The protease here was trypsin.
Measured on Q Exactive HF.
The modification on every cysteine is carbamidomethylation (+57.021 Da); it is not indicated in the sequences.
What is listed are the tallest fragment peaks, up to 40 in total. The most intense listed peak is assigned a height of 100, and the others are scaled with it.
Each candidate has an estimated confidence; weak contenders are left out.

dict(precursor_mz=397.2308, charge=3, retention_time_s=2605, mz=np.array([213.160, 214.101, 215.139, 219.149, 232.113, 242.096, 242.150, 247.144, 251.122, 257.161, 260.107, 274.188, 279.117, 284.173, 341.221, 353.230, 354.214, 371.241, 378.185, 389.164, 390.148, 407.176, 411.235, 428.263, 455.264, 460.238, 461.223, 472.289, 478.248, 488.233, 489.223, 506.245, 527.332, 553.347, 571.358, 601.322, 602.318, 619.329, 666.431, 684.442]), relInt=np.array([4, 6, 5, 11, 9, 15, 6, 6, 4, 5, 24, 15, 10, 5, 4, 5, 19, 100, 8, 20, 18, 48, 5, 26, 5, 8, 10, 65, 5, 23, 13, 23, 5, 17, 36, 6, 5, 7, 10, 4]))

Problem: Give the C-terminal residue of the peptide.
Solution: Arginine, i.e. R.

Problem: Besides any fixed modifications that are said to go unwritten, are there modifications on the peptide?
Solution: No modification to report.

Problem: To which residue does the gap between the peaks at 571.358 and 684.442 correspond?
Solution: Gap of 113.084 observed, consistent with residue mass 113.084 for leucine or isoleucine (L/I).

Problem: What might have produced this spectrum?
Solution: {"QMFVIVTPVR": 0.99}

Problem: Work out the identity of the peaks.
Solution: 213.160: VI internal | 219.149: FV-CO internal | 232.113: a2 | 242.096: b2-H2O | 247.144: FV internal | 251.122: MF-CO internal | 257.161: y2-NH3 | 260.107: b2 | 274.188: y2 | 279.117: MF internal | 353.230: y3-H2O | 354.214: y3-NH3 | 371.241: y3 | 378.185: MFV internal | 389.164: b3-H2O | 390.148: b3-NH3 | 407.176: b3 | 455.264: y4-NH3 | 472.289: y4 | 478.248: a4 | 488.233: b4-H2O | 506.245: b4 | 553.347: y5-H2O | 571.358: y5 | 601.322: b5-H2O | 619.329: b5 | 666.431: y6-H2O | 684.442: y6

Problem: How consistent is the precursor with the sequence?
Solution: The calculated value is m/z 397.2302, and the resulting error is +1.4 ppm.

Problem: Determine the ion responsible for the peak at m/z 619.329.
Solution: For m/z 619.329, the assignment is b5: the first 5 residues (QMFVI), charge 1+.